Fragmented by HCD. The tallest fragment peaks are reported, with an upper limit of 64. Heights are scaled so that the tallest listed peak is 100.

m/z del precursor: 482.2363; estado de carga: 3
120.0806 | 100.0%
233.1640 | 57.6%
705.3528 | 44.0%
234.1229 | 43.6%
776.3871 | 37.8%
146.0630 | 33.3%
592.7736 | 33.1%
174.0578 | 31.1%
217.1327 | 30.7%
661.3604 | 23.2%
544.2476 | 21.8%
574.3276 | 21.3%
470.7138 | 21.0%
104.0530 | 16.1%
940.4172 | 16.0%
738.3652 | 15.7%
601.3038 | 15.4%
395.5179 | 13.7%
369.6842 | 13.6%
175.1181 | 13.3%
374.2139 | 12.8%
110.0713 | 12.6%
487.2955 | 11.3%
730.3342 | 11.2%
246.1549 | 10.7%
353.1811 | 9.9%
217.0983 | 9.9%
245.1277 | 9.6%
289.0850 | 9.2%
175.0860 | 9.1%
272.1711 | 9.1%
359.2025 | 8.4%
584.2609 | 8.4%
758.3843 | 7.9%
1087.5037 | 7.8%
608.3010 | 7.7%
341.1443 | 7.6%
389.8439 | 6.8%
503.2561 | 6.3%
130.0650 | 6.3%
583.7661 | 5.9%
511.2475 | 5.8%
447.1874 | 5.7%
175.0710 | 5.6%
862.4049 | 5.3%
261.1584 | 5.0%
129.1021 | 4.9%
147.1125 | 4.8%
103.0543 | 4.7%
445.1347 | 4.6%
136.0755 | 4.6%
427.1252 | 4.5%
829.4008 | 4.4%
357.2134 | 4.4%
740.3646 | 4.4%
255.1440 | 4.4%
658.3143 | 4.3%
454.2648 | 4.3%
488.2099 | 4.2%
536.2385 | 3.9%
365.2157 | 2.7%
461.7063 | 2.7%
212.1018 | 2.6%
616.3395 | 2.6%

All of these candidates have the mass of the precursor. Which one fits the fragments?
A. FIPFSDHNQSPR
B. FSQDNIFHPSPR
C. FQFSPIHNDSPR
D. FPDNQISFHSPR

A, FIPFSDHNQSPR. Totals of matched b and y ions: 11 for A, 3 for B, 3 for C and 4 for D.

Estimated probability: 0.99
Annotation: imm(H) at 110.0713; imm(F) at 120.0806; y1 at 175.1181; int PF-CO at 217.1327; a2 at 233.1640; int PF at 245.1277; y2-NH3 at 255.1440; b2 at 261.1584; y2 at 272.1711; y3 at 359.2025; y6(2+) at 369.6842; y10(3+) at 395.5179; int PFSD at 447.1874; y8-H2O(2+) at 461.7063; y8(2+) at 470.7138; y9(2+) at 544.2476; y10-H2O(2+) at 583.7661; y10-NH3(2+) at 584.2609; y10(2+) at 592.7736; y5 at 601.3038; y6 at 738.3652; y8 at 940.4172